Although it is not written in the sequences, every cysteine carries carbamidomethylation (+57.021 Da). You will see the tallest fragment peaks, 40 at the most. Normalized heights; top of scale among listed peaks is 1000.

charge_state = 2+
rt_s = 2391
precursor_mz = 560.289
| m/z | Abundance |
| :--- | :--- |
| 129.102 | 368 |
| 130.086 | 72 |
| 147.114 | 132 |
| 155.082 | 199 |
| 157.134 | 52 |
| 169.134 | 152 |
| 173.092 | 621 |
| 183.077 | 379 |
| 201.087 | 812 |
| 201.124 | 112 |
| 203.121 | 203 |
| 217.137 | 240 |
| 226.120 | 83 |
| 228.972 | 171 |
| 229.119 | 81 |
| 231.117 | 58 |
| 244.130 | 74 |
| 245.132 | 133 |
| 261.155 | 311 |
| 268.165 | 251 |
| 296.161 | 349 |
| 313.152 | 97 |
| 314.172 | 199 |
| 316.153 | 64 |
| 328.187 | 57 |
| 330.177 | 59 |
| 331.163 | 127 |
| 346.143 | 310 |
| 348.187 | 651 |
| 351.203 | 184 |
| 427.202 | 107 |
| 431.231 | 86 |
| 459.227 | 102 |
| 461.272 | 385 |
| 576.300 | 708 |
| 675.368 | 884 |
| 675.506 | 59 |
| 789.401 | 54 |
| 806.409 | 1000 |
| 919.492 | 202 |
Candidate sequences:
  EAIMVDISNK, 99%
Modified residues: none
Elemental formula: C47H82N12O17S
Matched intensity: 86%
Bonds covered: 8 of 9
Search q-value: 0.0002
Precursor neutral mass: 1118.563 Da
Order taken from the database: E1-A2
What each peak is: {"129.102": "y1-H2O", "130.086": "y1-NH3", "147.114": "y1", "173.092": "a2", "183.077": "b2-H2O", "201.087": "b2", "201.124": "internal-IS", "203.121": "internal-MV-CO", "217.137": "internal-IM-CO", "229.119": "internal-DI", "231.117": "internal-MV", "244.130": "y2-NH3", "245.132": "internal-IM", "261.155": "y2", "296.161": "b3-H2O", "314.172": "b3", "316.153": "internal-DIS", "328.187": "internal-VDI", "330.177": "y3-H2O", "331.163": "y3-NH3", "346.143": "internal-MVD", "348.187": "y3", "427.202": "b4-H2O", "459.227": "internal-IMVD", "461.272": "y4", "576.300": "y5", "675.368": "y6", "806.409": "y7", "919.492": "y8"}

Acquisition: Conditions of this sample: organism: Metallosphaera javensis; material: whole cells; treatment: none (host monoculture). Proteins were subjected to digestion with trypsin. Measured on Orbitrap Exploris 480 (HCD).